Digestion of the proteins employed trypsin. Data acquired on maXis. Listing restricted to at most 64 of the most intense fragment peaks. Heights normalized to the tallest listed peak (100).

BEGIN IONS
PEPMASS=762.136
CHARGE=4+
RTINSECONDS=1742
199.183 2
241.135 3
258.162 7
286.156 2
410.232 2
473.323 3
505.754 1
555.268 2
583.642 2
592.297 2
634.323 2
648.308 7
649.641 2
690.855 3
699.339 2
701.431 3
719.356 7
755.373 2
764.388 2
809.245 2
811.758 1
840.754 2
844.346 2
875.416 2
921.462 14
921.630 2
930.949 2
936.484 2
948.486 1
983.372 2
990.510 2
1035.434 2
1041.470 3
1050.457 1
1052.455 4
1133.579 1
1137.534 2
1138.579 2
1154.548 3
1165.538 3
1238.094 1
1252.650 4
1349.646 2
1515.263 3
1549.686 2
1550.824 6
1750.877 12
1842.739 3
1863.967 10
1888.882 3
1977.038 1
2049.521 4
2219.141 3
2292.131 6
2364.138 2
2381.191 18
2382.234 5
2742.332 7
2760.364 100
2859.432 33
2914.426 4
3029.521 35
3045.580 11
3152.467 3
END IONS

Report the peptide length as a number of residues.
The peptide has 27 residues.

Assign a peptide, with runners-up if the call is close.
WVGGQHPC(+57.02)FIIAEIGQNHQGDLDVAKR (prob. 0.99)

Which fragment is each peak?
258.162: a2
286.156: b2
473.323: y4
690.855: y12^2
701.431: y6
719.356: y13^2
1052.455: b9-17
1133.579: y20-18^2
1138.579: y10
1165.538: b10-17
1252.650: y11
1349.646: b12-17
1550.824: y14
1750.877: y16
1863.967: y17
1977.038: y18
2364.138: y21-17
2381.191: y21
2742.332: y25-18
2760.364: y25
2859.432: y26

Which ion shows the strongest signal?
For m/z 2760.364, the assignment is y25: the last 25 residues (GGQHPCFIIAEIGQNHQGDLDVAKR), charge 1+.

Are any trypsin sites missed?
Number missed: 1, directly after K26.

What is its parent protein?
N-acetylneuraminate-9-phosphate synthase (NANS, Q9NR45), residues 12 to 38.